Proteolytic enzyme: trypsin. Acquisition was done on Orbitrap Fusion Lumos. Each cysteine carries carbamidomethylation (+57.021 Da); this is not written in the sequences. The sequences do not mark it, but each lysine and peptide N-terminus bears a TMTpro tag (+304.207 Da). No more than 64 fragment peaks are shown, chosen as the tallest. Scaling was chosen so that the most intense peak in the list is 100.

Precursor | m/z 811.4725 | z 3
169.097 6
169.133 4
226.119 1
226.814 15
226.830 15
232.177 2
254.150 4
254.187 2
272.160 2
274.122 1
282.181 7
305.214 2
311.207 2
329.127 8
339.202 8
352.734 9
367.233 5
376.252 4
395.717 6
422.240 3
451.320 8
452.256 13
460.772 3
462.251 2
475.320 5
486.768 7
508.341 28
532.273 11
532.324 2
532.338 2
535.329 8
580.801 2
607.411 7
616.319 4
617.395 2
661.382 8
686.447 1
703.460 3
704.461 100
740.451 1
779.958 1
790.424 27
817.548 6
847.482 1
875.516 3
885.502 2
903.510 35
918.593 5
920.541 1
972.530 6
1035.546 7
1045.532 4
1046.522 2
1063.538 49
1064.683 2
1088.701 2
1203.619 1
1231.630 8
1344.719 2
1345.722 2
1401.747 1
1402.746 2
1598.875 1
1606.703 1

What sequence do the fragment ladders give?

With a charge of 3+, the precursor at m/z 811.4725 amounts to 2431.396 Da as a neutral molecule.

y fragments, read from the C-terminus, starting with one water and one proton (19.018):
y1 451.320: +432.302 = K(+304.21)
y2 508.341: +57.021 = G
y3 607.411: +99.070 = V
y4 704.461: +97.050 = P
y5 817.548: +113.087 = L/I
y6 918.593: +101.045 = T
y8 1088.701: +170.108 = possibly A + V, or G + L/I
Remaining mass between the last y ion and MH+: 1343.70 = a gap, not read here

b series (read from the N-terminus; start 1.007, a proton):
b1 376.252: +375.245 = A with the terminal +304.21
b2 475.320: +99.068 = V
b3 532.338: +57.018 = G
b4 661.382: +129.044 = E
b5 790.424: +129.042 = E
b6 903.510: +113.086 = L/I
b7 1063.538: +160.028 = C(+57.02)
b9 1231.630: +168.092 = possibly A + P
b10 1344.719: +113.089 = L/I
b11 1401.747: +57.028 = G

Given the precursor mass, the b ion at 1401.747 and the y ion at 918.593 break bonds that are 113.07 apart: L/I

The steps fix AVGEELC<168.092>LGLTLPVGK, where a mass stands for residues that they leave open. I and L are not distinguished.

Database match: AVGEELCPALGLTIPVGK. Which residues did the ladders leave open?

168.092 Da is PA, whose residues add up to 168.090.
Peptide mass: 2431.401 Da (calculated).

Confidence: 0.99
Peak annotations: 169.097 [PA internal] | 254.150 [PVG internal] | 272.160 [GLT internal] | 274.122 [LC internal] | 282.181 [PAL internal] | 305.214 [tag ion] | 329.127 [CPA internal] | 339.202 [PALG internal] | 352.734 [y(4)^2] | 367.233 [IPVG internal] | 376.252 [b(1)] | 451.320 [y(1)] | 475.320 [b(2)] | 508.341 [y(2)] | 532.338 [b(3)] | 607.411 [y(3)] | 661.382 [b(4)] | 686.447 [y(4)-18] | 704.461 [y(4)] | 790.424 [b(5)] | 817.548 [y(5)] | 875.516 [a(6)] | 885.502 [b(6)-18] | 903.510 [b(6)] | 918.593 [y(6)] | 1035.546 [a(7)] | 1045.532 [b(7)-18] | 1063.538 [b(7)] | 1088.701 [y(8)] | 1231.630 [b(9)] | 1344.719 [b(10)] | 1345.722 [b(10)+i] | 1401.747 [b(11)] | 1402.746 [b(11)+i]